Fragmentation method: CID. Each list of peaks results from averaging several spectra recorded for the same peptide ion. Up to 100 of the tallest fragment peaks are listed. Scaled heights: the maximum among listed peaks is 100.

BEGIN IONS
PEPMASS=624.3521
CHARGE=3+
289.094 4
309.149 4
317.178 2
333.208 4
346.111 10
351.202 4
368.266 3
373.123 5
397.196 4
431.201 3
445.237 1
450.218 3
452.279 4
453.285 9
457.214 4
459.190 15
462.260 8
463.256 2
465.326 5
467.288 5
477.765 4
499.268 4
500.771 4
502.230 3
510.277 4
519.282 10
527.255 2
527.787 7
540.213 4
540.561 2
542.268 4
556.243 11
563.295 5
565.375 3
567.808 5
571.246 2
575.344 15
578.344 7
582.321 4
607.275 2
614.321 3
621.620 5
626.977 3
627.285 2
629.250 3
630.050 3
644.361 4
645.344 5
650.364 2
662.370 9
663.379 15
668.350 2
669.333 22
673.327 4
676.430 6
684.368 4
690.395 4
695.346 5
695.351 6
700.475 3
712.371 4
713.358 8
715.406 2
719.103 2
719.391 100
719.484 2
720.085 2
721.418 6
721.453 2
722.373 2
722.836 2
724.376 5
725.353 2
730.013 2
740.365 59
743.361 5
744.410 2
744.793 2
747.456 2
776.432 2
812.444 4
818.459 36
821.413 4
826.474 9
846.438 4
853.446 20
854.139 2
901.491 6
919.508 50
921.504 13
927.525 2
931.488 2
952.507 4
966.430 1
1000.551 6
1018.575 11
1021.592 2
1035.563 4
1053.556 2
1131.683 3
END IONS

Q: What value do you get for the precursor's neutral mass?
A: Taking the proton mass 1.00728 off the m/z and then multiplying by 3 gives 1870.034 Da.

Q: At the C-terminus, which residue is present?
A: Arginine, i.e. R.

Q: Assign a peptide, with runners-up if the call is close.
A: C[Carbamidomethyl]QGLPLAIVTVGSLLSSR
Estimated probability: 0.99

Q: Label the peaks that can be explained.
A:
* 289.094 = b2
* 346.111 = b3
* 351.202 = y7-H2O++
* 431.201 = a4
* 445.237 = y4-NH3
* 459.190 = b4
* 462.260 = y4
* 463.256 = y4 13C
* 556.243 = b5
* 575.344 = y5
* 644.361 = y6-H2O
* 645.344 = y6-NH3
* 662.370 = y6
* 669.333 = b6
* 712.371 = a7
* 719.391 = y7
* 740.365 = b7
* 818.459 = y8
* 853.446 = b8
* 901.491 = y9-H2O
* 919.508 = y9
* 952.507 = b9
* 1000.551 = y10-H2O
* 1018.575 = y10
* 1035.563 = b10-H2O
* 1053.556 = b10

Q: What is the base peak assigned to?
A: The peak at m/z 719.391 comes from y7, that is, the last 7 residues (GSLLSSR), charge 1+.

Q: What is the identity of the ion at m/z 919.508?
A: At m/z 919.508 the ion is y9, which denotes the last 9 residues (TVGSLLSSR), charge 1+.

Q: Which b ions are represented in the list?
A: b2, b3, b4, b5, b6, b7, b8, b9 and b10.

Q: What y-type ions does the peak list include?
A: y4, y5, y6, y7, y8, y9 and y10.